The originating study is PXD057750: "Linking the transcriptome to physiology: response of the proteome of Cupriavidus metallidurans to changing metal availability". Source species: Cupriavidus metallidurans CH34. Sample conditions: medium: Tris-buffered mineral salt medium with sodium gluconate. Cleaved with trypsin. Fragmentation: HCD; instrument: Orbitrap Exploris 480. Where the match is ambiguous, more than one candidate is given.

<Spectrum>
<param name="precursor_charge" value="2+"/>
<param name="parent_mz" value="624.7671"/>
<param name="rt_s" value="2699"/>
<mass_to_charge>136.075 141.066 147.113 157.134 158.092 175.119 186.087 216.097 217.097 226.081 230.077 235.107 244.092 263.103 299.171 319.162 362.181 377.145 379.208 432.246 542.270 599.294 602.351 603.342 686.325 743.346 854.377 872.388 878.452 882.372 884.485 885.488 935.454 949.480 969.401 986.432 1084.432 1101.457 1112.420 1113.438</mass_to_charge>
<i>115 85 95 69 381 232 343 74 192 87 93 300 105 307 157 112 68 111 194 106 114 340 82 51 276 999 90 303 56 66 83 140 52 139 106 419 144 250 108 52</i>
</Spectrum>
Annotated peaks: y1 +R = 175.119, y3 +GF = 379.208, y4 +Y = 542.270, y5 +G = 599.294, y6 +S = 686.325, y7 +G = 743.346, y8 +E = 872.388, y9 +N = 986.432, y10 +D = 1101.457, b2 +FD = 263.103, b3 +N = 377.145, y1-NH3 = 158.092, y3-NH3 = 362.181, y8-H2O = 854.377, y9-NH3 = 969.401, y10-NH3 = 1084.432, a2 = 235.107, internal NE-CO = 216.097, internal NE-H2O = 226.081, internal DN = 230.077, internal NE = 244.092, imm Y = 136.075
Proposed peptide: FDNEGSGYGFR
Confidence in the match: high, 99%
Lower-ranked matches: -
Modifications: none; Molecular formula: C55H73N15O19; Precursor error: -0.9 ppm; Cleavages seen: 9 of 10; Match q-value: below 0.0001; From protein: ABC-type transporter, periplasmic component: HAAT family (Rmet_0920, Q1LPX0); Location: 383-393; Taxon: Cupriavidus metallidurans; Measured neutral mass: 1247.520 Da; Stretches of unproven order: G9-F10
Probably co-isolated: NAIAM[Oxidation]QGIIGDK (2+), giving y1 = 147.113, b2 = 186.087, b3 = 299.171, y3 = 319.162, y4 = 432.246, y6 = 602.351